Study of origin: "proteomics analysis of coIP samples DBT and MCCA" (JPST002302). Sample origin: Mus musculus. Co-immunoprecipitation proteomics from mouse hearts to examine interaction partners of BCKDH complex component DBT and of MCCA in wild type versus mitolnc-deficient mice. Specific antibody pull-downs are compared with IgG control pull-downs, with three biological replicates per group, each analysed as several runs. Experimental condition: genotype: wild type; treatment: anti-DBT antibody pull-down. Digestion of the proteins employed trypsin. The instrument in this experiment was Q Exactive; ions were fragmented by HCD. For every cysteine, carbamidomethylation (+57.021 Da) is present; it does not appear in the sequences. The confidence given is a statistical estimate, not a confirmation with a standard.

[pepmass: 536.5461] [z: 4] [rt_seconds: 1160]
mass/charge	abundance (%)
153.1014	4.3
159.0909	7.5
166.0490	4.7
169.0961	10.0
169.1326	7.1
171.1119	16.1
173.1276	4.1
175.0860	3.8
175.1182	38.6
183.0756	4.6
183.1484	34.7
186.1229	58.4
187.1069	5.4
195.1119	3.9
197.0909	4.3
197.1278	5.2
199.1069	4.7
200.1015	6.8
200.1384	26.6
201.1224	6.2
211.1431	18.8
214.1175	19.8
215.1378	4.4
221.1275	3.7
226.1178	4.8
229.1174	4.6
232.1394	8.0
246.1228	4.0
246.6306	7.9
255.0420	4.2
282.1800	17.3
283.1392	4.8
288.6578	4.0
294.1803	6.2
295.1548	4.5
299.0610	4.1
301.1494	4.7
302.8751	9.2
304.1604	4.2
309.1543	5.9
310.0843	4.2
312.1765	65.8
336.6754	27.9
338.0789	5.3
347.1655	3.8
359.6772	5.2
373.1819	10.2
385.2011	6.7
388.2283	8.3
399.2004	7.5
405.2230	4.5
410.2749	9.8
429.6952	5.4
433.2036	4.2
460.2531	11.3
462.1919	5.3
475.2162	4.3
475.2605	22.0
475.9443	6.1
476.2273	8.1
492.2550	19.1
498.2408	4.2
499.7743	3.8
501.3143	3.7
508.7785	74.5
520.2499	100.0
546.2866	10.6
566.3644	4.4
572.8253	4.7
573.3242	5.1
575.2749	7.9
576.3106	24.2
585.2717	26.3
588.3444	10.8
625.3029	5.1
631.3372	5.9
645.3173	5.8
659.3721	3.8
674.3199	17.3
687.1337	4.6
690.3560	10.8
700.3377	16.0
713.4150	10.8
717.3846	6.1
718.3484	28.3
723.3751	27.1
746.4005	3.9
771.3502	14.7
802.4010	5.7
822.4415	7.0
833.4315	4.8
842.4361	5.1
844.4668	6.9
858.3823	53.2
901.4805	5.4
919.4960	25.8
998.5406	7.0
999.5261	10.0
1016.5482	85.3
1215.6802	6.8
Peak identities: {"y1 +R": 175.1182, "y4 +GKD": 475.2605, "y4³⁺": 159.0909, "y5 +T": 576.3106, "y5²⁺": 288.6578, "y6 +F": 723.3751, "y7 +V": 822.4415, "y8 +P": 919.4960, "y8²⁺": 460.2531, "y9 +P": 1016.5482, "y9²⁺": 508.7785, "y10²⁺ +K": 572.8253, "y11 +A": 1215.6802, "y13²⁺ +PI": 713.4150, "y13³⁺": 475.9443, "b3 +DRT": 373.1819, "b4 +F": 520.2499, "b5²⁺ +P": 309.1543, "b6 +T": 718.3484, "b6²⁺": 359.6772, "b9 +PIA": 999.5261, "y8-H2O": 901.4805, "y9-H2O": 998.5406, "y9-H2O²⁺": 499.7743, "b6-H2O": 700.3377, "b7-H2O²⁺": 399.2004, "a4": 492.2550, "a6": 690.3560, "internal PV-CO": 169.1326, "internal PT-CO": 171.1119, "internal PI-CO": 183.1484, "internal GK": 186.1229, "internal PP": 195.1119, "internal PV": 197.1278, "internal PT": 199.1069, "internal AK": 200.1384, "internal PI": 211.1431, "internal PIA": 282.1800, "internal PPV": 294.1803, "internal GKD": 301.1494, "internal RTF": 405.2230, "internal PIAK": 410.2749, "y10²⁺ isotope": 573.3242}
Likeliest peptide: DRTFPTPIAKPPVFTGKDR 99%
Mods: none
Calculated mass: 2142.1586 Da
Bond coverage: 13 of 18
Protein match: Lipoamide acyltransferase component of branched-chain alpha-keto acid dehydrogenase complex, mitochondrial (Dbt, P53395)
Protein positions: 234-252
Taxon: Mus musculus
Precursor neutral mass: 2142.155 Da
Order not shown by the fragments: D1-T3, P7-I8, G16-D18